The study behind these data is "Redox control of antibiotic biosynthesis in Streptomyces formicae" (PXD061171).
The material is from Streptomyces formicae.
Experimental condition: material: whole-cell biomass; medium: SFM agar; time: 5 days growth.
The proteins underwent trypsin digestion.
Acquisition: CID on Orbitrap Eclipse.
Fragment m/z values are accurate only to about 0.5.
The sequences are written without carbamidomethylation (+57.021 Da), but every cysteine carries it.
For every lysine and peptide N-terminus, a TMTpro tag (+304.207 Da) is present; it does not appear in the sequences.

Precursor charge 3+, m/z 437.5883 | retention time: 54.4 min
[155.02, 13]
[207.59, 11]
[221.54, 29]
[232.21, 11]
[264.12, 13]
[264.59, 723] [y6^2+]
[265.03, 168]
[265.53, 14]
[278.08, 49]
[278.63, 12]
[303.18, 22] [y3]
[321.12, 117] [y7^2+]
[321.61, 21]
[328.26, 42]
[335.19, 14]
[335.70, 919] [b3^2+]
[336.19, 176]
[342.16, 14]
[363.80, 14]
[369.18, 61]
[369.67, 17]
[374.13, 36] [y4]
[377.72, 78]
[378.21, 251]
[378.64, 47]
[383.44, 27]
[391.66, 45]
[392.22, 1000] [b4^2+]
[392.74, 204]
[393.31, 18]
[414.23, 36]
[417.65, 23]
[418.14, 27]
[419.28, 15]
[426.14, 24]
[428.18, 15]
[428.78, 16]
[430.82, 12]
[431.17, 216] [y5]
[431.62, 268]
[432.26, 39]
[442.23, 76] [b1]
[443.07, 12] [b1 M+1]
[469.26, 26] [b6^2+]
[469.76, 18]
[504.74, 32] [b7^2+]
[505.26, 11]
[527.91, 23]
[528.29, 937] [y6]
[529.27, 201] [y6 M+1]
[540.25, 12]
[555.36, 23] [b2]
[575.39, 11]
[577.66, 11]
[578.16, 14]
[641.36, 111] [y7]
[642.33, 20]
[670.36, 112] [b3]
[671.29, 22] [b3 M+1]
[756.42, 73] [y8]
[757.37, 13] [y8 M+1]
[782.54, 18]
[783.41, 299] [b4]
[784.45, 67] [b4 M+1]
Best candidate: HLDLPGAAGR, 99%
Elemental formula: C51[13C]7H96N16[15N]2O16; Theoretical neutral mass: 1309.7427 Da; Error: +0.3 ppm; Bonds covered: 7 of 9; Species: Streptomyces formicae; Order not shown by the fragments: A8-R10